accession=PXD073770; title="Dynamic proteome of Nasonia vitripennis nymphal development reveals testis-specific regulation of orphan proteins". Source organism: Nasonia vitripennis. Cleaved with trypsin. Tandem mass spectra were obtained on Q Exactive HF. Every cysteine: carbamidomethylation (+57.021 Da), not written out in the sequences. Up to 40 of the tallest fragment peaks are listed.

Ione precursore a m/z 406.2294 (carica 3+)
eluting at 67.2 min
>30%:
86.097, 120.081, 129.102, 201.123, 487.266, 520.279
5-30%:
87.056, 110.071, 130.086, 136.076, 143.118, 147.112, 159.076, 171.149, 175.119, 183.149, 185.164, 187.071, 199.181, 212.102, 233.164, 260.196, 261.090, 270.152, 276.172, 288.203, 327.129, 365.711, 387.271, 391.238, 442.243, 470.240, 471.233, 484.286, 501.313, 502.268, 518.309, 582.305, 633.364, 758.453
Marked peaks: 147.112 = y1, 260.196 = y2, 391.238 = y3, 520.279 = y4, 633.364 = y5, 365.711 = y6(2+), 276.172 = b2, 487.266 = b4, 129.102 = y1-H2O, 130.086 = y1-NH3, 502.268 = y4-H2O, 470.240 = b4-NH3, 212.102 = PN internal, 261.090 = EM internal, 86.097 = Imm-L/I, 87.056 = Imm-N, 120.081 = Imm-F
Proposed sequence: KFPNPLEMIK (confident)
Molecular formula: C57H93N13O14S
Calculated monoisotopic mass: 1215.6686 Da
Protein match: Glucosidase II subunit alpha (A0A7M6URH4)
Residues: 427-436
Taxon: Nasonia vitripennis
Measured neutral mass: 1215.666 Da